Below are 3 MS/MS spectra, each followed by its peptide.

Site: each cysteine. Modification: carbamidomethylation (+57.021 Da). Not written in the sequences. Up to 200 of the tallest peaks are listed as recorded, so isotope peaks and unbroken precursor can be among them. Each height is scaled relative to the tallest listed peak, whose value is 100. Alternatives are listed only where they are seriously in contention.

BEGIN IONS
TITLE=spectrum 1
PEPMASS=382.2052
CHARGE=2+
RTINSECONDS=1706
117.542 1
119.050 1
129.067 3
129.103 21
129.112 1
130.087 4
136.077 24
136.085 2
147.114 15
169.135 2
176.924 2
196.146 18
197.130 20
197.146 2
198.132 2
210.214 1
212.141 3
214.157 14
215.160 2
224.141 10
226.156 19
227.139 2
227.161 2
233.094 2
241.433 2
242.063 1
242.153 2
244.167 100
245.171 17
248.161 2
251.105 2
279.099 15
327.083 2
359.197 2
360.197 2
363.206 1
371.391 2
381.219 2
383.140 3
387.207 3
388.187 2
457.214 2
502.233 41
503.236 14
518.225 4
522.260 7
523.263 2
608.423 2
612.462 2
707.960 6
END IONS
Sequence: QIYDPK
Reliability: probable
Other possibilities: -
Fragment ions: 147.114 is y1 | 244.167 is y2 | 359.197 is y3 | 522.260 is y4 | 242.153 is b2 | 129.103 is y1-H2O | 130.087 is y1-NH3 | 226.156 is y2-H2O | 227.139 is y2-NH3 | 224.141 is b2-H2O | 387.207 is b3-H2O | 388.187 is b3-NH3 | 502.233 is b4-H2O | 214.157 is a2 | 251.105 is int(YD-CO) | 279.099 is int(YD) | 136.077 is Imm-Y | 215.160 is a2+i | 227.161 is y2-H2O+i | 245.171 is y2+i | 503.236 is b4-H2O+i | 523.263 is y4+i

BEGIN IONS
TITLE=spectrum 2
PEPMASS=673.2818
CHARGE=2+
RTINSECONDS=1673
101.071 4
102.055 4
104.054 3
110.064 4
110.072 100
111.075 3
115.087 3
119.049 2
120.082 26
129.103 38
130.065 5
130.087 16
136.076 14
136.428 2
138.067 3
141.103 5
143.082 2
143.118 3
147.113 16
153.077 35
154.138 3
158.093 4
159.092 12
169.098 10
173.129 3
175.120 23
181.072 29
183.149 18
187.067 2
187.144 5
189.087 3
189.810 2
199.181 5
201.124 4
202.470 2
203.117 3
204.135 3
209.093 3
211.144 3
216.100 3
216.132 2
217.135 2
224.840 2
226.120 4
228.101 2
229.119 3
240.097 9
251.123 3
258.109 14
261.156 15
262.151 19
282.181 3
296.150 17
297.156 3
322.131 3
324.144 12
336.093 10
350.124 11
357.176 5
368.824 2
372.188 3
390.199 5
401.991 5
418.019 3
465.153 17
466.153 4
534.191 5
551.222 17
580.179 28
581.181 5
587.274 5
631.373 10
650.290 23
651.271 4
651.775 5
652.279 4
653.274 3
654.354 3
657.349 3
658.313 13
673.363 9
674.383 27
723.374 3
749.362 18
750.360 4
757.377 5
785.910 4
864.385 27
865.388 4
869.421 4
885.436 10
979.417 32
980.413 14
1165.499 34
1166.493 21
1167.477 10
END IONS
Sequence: (carb)-HWDDVVCESR
Reliability: confident
Other possibilities: -
Fragment ions: 175.120 is y1 | 262.151 is y2 | 551.222 is y4 | 650.290 is y5 | 749.362 is y6 | 864.385 is y7 | 979.417 is y8 | 1165.499 is y9 | 181.072 is b1 | 158.093 is y1-NH3 | 534.191 is y4-NH3 | 153.077 is a1 | 102.055 is Imm-E | 110.072 is Imm-H | 159.092 is Imm-W | 111.075 is Imm-H+i | 750.360 is y6+i | 865.388 is y7+i | 980.413 is y8+i | 1166.493 is y9+i

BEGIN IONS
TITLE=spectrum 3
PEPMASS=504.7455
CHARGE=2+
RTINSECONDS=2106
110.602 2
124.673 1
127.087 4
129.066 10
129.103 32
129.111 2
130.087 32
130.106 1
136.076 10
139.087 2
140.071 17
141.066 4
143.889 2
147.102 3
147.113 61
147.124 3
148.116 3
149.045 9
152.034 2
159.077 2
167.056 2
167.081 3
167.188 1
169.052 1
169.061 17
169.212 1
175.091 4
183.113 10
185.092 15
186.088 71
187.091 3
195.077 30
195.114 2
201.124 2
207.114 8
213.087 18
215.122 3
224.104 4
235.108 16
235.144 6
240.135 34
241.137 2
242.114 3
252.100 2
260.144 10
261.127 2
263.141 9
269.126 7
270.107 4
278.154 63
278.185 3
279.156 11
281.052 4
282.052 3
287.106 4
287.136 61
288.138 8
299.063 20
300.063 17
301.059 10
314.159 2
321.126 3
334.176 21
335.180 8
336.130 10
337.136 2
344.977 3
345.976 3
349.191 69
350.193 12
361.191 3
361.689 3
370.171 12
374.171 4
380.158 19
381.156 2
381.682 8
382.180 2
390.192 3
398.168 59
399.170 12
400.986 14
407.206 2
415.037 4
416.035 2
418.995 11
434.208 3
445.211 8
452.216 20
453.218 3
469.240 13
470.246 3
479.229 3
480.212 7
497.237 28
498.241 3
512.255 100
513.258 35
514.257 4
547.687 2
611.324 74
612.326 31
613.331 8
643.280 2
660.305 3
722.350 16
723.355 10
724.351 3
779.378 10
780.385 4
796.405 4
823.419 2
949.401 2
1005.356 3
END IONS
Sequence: (pyro)-QTGQVYAMK
Reliability: confident
Other possibilities: -
Fragment ions: 147.113 is y1 | 278.154 is y2 | 349.191 is y3 | 512.255 is y4 | 611.324 is y5 | 796.405 is y7 | 213.087 is b2 | 270.107 is b3 | 398.168 is b4 | 497.237 is b5 | 660.305 is b6 | 129.103 is y1-H2O | 130.087 is y1-NH3 | 260.144 is y2-H2O | 261.127 is y2-NH3 | 722.350 is y6-NH3 | 779.378 is y7-NH3 | 390.192 is y7-NH3^2 | 195.077 is b2-H2O | 252.100 is b3-H2O | 380.158 is b4-H2O | 479.229 is b5-H2O | 480.212 is b5-NH3 | 643.280 is b6-NH3 | 185.092 is a2 | 242.114 is a3 | 370.171 is a4 | 469.240 is a5 | 141.066 is int(TG-H2O) | 159.077 is int(TG) | 186.088 is int(GQ) | 207.114 is int(YA-CO) | 235.108 is int(YA) | 235.144 is int(VY-CO) | 263.141 is int(VY) | 269.126 is int(TGQ-H2O) | 287.136 is int(TGQ) | 334.176 is int(VYA) | 136.076 is Imm-Y | 130.106 is y1-H2O+i | 148.116 is y1+i | 187.091 is int(GQ)+i | 279.156 is y2+i | 288.138 is int(TGQ)+i | 335.180 is int(VYA)+i | 350.193 is y3+i | 399.170 is b4+i | 470.246 is a5+i | 498.241 is b5+i | 513.258 is y4+i | 514.257 is y4+2i | 612.326 is y5+i | 613.331 is y5+2i | 723.355 is y6-NH3+i | 780.385 is y7-NH3+i

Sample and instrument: The analysed material came from Homo sapiens. The proteins had been digested by trypsin. For these spectra the fragmentation method was HCD.